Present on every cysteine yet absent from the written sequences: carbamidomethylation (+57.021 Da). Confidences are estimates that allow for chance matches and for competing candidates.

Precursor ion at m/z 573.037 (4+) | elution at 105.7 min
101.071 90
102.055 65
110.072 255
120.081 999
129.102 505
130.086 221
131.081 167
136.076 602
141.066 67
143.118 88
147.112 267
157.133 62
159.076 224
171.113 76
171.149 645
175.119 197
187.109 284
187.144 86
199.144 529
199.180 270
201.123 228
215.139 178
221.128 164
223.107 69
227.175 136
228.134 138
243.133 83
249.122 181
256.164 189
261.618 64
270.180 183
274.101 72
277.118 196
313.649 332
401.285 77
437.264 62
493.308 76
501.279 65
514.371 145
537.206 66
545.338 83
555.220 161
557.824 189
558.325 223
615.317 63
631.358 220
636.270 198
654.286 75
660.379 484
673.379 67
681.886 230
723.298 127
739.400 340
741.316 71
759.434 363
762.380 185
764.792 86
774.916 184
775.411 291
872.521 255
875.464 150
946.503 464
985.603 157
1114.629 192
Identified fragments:
mz,ion
147.112,y(1) +K
545.338,y(4) +RLE
660.379,y(5) +D
759.434,y(6) +V
872.521,y(7) +L
985.603,y(8) +L
493.308,y(8)++
1114.629,y(9) +E
557.824,y(9)++
631.358,y(10)++ +F
681.886,y(11)++ +T
739.400,y(12)++ +D
774.916,y(13)++ +A
555.220,b(6)
654.286,b(7) +V
741.316,b(8) +S
129.102,y(1)-H2O
130.086,y(1)-NH3
673.379,y(11)-NH3++
946.503,y(17)-NH3++
537.206,b(6)-H2O
636.270,b(7)-H2O
723.298,b(8)-H2O
159.076,a(2)
187.109,internal-SV
199.180,internal-LL-CO
215.139,internal-EL-CO
221.128,internal-TF-CO
227.175,internal-LL
243.133,internal-EL
249.122,internal-TF
274.101,internal-SAD
277.118,internal-FE
102.055,imm E
110.072,imm H
120.081,imm F
558.325,y(9)++ isotope
775.411,y(13)++ isotope
Top hit: ADGHSSVSADTFELLVDRLEK - 99%
Organism: Mus musculus
Neutral mass: 2288.119 Da
Stretches of unproven order: A1-S6, R18-E20

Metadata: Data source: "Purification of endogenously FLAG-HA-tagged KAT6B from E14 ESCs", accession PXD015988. Organism of origin: Mus musculus. The sample: strain: E14 embryonic stem cells; material: nuclear extract; genotype: endogenous N-terminal FLAG-HA-tagged Kat6b; treatment: FLAG affinity purification, bait KAT6B; extract: anti-FLAG pull-down eluate, in-gel trypsin digest. Proteolytic enzyme: trypsin. Instrument used: Orbitrap Fusion Lumos. Fragmentation used: HCD.